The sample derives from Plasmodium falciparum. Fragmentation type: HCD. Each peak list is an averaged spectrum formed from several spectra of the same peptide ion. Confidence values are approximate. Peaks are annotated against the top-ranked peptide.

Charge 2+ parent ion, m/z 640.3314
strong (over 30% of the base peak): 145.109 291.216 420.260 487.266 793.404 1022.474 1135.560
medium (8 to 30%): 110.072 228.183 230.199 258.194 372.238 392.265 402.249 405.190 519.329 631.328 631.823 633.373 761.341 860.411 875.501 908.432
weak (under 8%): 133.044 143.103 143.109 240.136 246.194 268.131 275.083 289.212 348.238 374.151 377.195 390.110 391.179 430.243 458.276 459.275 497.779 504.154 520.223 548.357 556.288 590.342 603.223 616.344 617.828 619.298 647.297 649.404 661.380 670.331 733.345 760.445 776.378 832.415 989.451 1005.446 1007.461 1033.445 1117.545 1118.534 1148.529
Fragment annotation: y1 291.216; y2 420.260; y3 519.329; y4 633.373; y5 793.404; y6 908.432; y7 1022.474; b1 258.194; b2 372.238; b3 487.266; b4 647.297; b5 761.341; b6 860.411; b7 989.451; y2-H2O 402.249; y4-NH3 616.344; y5-NH3 776.378; y7-NH3 1005.446; a1 230.199; a3 459.275; a4 619.298; a5 733.345; a6 832.415; precursor-H2O^2+ 631.328; precursor-NH3^2+ 631.823; int(C[Carbamidomethyl]N) 275.083; int(C[Carbamidomethyl]NV) 374.151; int(NDC[Carbamidomethyl]) 390.110; int(NDC[Carbamidomethyl]N) 504.154; immonium C(cam) 133.044; whole tag 145.109
Best hit: [iTRAQ4plex]-INDC[Carbamidomethyl]NVEK[iTRAQ4plex] (almost certain)
Molecular formula: C47[13C]6H90N14[15N]2O18S; Explained intensity: 73%; Bond coverage: 7 of 7; From protein: Merozoite surface protein 1 (MSP1, Q8I0U8); Species: Plasmodium falciparum; Stretches of unproven order: none